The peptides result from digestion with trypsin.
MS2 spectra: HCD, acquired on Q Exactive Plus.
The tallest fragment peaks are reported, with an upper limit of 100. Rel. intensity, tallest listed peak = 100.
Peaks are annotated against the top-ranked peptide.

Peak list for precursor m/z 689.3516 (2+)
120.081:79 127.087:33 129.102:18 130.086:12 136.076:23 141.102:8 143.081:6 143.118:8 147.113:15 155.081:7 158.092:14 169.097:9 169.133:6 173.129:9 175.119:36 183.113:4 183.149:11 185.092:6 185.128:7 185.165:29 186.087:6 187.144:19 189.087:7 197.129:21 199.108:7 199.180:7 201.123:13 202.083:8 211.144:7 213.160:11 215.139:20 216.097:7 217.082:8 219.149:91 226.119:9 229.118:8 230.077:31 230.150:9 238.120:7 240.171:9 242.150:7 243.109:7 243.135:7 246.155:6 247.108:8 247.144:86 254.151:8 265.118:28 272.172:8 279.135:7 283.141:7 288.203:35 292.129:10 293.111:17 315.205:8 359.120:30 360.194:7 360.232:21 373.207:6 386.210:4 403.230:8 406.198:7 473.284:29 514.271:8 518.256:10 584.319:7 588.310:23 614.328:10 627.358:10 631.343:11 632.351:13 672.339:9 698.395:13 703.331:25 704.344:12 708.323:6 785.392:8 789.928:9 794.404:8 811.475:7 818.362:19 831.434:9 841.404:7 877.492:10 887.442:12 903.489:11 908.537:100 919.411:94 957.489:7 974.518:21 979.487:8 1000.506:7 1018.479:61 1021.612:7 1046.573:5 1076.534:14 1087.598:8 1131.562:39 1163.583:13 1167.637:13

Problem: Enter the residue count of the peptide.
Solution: Residues: 12.

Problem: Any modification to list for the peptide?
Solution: No, nothing to report.

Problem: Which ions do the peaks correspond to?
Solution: 175.119 (y1); 246.155 (y2); 473.284 (y4); 588.310 (y5); 703.331 (y6); 818.362 (y7); 919.411 (y8); 1018.479 (y9); 1131.562 (y10); 247.144 (b2); 360.232 (b3); 158.092 (y1-NH3); 1000.506 (b9-H2O); 219.149 (a2); 120.081 (imm(F))

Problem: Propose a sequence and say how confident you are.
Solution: FVIVTDDDINAR (firm)

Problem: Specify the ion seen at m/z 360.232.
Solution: The peak at m/z 360.232 belongs to b3, i.e. the first 3 residues (FVI), charge 1+.

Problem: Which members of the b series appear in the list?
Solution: b2 and b3.